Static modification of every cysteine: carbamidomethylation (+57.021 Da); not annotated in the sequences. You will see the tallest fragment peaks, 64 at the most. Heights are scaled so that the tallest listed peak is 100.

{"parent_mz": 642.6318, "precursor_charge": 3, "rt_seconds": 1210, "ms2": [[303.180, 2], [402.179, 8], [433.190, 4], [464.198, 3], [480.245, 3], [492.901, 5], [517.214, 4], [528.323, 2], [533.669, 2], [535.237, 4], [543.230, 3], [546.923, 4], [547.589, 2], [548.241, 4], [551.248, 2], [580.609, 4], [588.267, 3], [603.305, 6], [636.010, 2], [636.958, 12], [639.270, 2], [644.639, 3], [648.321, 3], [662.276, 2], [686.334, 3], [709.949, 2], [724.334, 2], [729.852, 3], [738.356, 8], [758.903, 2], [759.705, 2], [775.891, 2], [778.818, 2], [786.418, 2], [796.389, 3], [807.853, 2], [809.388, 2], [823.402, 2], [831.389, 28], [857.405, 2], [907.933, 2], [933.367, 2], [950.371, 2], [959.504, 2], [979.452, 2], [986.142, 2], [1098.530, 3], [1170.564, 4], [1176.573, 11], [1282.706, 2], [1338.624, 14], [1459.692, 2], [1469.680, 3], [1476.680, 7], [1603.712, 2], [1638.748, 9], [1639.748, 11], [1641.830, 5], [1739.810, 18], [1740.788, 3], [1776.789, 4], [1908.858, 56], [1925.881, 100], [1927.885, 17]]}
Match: WTYHYSEKPMNWQR, 0.99
PTMs: none
Chemical formula: C89H120N24O23S
Calculated monoisotopic mass: 1924.8679 Da
Error: +2.9 ppm
Matched intensity: 56%
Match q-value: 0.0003
Source protein: L-selectin (SELL, P14151)
Observed mass: 1924.874 Da
Cleavage: one end was not made by the enzyme
Stretches of unproven order: Y5-E7, P9-M10, N11-W12, Q13-R14
Fragment annotation:
ion	m/z
precursor	1925.881
y6	831.389
y13	1739.810
y10	1338.624
precursor-NH3 3+	636.958
y12 13C	1639.748
y12	1638.748
y11 2+	738.356
int. TYH	402.179
y4	603.305
b3-H2O	433.190
y12 3+	546.923
b8 2+	548.241
y13 3+	580.609
b4	588.267
y7 2+	480.245
y11-NH3 2+	729.852
int. YHY	464.198
y2	303.180
y7	959.504

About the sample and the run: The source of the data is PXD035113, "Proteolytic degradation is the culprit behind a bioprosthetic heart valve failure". Sampled organism(s): Homo sapiens. Proteolysis was carried out with trypsin. The spectra were recorded on maXis.